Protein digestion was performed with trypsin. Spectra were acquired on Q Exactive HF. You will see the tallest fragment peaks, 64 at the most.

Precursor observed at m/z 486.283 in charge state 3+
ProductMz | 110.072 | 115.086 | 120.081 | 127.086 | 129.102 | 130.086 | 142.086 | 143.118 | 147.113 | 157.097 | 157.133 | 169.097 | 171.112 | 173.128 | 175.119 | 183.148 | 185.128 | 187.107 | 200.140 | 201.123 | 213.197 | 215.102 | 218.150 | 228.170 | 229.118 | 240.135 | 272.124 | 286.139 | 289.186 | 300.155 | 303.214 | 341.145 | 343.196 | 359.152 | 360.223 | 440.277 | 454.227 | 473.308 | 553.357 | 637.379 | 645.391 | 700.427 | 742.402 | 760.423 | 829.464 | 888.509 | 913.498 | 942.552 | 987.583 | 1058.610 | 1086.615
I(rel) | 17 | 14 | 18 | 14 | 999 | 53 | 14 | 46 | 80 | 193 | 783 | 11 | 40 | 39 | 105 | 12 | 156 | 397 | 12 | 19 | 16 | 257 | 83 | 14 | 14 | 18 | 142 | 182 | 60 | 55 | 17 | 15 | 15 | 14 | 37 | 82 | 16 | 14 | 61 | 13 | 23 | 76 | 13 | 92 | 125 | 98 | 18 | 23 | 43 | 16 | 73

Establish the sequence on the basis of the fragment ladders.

The neutral mass of the precursor (m/z 486.283, 3+) is 1455.827 Da.

Here is the y series, read from the C-terminus and starting from water plus a proton (19.018):
y1 147.113: +128.095 = K
y2 218.150: +71.037 = A
y3 289.186: +71.036 = A
y4 360.223: +71.037 = A
y5 473.308: +113.085 = L/I
y7 645.391: +172.083 = a gap that fits A + T (order open)
y8 760.423: +115.032 = D
y9 888.509: +128.086 = K
y10 987.583: +99.074 = V
y11 1058.610: +71.027 = A
Step from the final y ion to the whole peptide (MH+): 398.22 = an unassigned stretch

Take a proton (1.007) as the start and read the b series from the N-terminus:
b2 185.128: +184.121 = a gap that fits A + L/I (order open)
b3 300.155: +115.027 = D

From b 300.155, y 1058.610 and the neutral mass: 99.08 = V

Reading, N- to C-terminus: <gap 184.121>DVAVKD<gap 172.083>LAAAK (unresolved stretches are given as masses). L is written for L/I.

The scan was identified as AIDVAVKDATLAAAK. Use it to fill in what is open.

184.121 Da is AI, whose residues add up to 184.121.
172.083 Da is AT, whose residues add up to 172.085.
The peptide's calculated mass is 1455.830 Da.

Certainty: 0.99
Annotated peaks: y1-H2O at 129.102; y1-NH3 at 130.086; y1 at 147.113; a2 at 157.133; b2 at 185.128; y2-H2O at 200.140; y2-NH3 at 201.123; y2 at 218.150; int DVA at 286.139; y3 at 289.186; b3 at 300.155; y4-NH3 at 343.196; y4 at 360.223; y5 at 473.308; y7 at 645.391; y8-H2O at 742.402; y8 at 760.423; y9 at 888.509; y10 at 987.583; y11 at 1058.610
Apparently also in the isolation window: GVDVGSIEFIHKR (3+), giving b2 at 157.097; y1 at 175.119; b3 at 272.124; y2 at 303.214; y4 at 553.357; y5 at 700.427; y6 at 829.464; y7 at 942.552